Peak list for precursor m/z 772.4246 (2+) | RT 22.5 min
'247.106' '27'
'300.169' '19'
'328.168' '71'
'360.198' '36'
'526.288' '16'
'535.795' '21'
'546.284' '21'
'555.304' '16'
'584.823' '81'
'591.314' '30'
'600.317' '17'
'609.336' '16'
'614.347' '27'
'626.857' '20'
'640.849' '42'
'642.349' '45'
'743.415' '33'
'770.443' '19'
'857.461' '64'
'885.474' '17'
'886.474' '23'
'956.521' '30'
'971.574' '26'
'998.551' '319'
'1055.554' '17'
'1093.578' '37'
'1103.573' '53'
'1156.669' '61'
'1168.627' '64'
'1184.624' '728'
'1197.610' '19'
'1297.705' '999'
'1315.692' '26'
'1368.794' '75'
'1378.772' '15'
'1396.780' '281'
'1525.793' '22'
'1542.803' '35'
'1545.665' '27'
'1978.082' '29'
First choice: DLVLNSKDIWLVE (confidence 0.99)
Calculated monoisotopic mass: 1542.8294 Da
Mass error: +3.4 ppm
Explained intensity: 76%
Bonds covered: 9 of 12
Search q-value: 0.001
Protein: Protein disulfide-isomerase A6 homolog (pdi-6, Q11067)
Position in protein: 176-188
Taxon: Caenorhabditis elegans
Neutral mass: 1542.835 Da
Residues whose order the peaks leave open: D1-L4
Identified fragments:
'247.106' '27' n/a
'300.169' '19' IW internal
'328.168' '71' n/a
'360.198' '36' n/a
'526.288' '16' n/a
'535.795' '21' n/a
'546.284' '21' y4
'555.304' '16' b5
'584.823' '81' n/a
'591.314' '30' n/a
'600.317' '17' y10-NH3²⁺
'609.336' '16' n/a
'614.347' '27' a6
'626.857' '20' n/a
'640.849' '42' b11-NH3²⁺
'642.349' '45' b6
'743.415' '33' n/a
'770.443' '19' b7
'857.461' '64' n/a
'885.474' '17' b8
'886.474' '23' n/a
'956.521' '30' n/a
'971.574' '26' n/a
'998.551' '319' b9
'1055.554' '17' n/a
'1093.578' '37' n/a
'1103.573' '53' y9
'1156.669' '61' n/a
'1168.627' '64' n/a
'1184.624' '728' b10
'1197.610' '19' n/a
'1297.705' '999' b11
'1315.692' '26' n/a
'1368.794' '75' a12
'1378.772' '15' b12-H2O
'1396.780' '281' b12
'1525.793' '22' n/a
'1542.803' '35' n/a
'1545.665' '27' n/a
'1978.082' '29' n/a

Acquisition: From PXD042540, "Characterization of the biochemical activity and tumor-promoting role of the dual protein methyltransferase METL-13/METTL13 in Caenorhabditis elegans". Sample species: Caenorhabditis elegans. Digestion was done with Glu-C.